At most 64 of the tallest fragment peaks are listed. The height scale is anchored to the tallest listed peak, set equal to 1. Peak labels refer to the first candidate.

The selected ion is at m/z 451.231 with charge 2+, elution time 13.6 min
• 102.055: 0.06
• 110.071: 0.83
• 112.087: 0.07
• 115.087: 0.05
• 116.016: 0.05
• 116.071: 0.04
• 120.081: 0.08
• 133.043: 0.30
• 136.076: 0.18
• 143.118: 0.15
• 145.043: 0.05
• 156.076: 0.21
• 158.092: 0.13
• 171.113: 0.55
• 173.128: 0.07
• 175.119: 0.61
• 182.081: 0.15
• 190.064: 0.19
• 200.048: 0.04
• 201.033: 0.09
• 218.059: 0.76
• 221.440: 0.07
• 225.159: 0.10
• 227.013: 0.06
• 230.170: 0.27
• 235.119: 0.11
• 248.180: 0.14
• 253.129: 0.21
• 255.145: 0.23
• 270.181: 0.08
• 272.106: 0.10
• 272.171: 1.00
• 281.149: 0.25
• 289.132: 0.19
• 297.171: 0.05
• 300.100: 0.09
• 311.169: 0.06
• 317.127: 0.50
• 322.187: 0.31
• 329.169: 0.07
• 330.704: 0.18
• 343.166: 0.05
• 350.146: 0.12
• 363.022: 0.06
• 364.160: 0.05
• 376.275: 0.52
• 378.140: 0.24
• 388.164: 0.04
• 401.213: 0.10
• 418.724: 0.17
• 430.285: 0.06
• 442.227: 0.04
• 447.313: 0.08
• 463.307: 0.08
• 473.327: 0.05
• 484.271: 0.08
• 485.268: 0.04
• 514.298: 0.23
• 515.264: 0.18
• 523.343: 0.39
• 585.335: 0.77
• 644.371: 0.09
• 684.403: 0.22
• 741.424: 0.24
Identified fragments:
- E immonium, 102.055
- R-NH3 immonium, 112.087
- a1, 133.043
- VA-CO internal, 143.118
- y1-NH3, 158.092
- VA internal, 171.113
- y1, 175.119
- a2, 190.064
- b2-H2O, 200.048
- b2, 218.059
- y2-NH3, 255.145
- y2, 272.171
- a3, 289.132
- b3, 317.127
- b4, 388.164
- y3, 401.213
- precursor-H2O++, 442.227
- y4, 514.298
- y5, 585.335
- y6, 684.403
- y7, 741.424
Candidate peptides: {"C[+57.0215]GVALEPR": "99%"}
Chemical formula: C37H64N12O12S | Monoisotopic mass: 900.4487 Da | Intensity explained: 51% | Cleavages seen: 7 of 7 | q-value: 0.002 | Residues whose order the peaks leave open: none

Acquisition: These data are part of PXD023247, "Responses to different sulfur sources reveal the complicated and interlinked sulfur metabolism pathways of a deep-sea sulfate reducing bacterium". The sample material stems from Oceanidesulfovibrio marinus. Sample conditions: run type: fraction series; strain: CS1; material: cells. Proteins were subjected to digestion with trypsin. Instrument: Q Exactive Plus, HCD.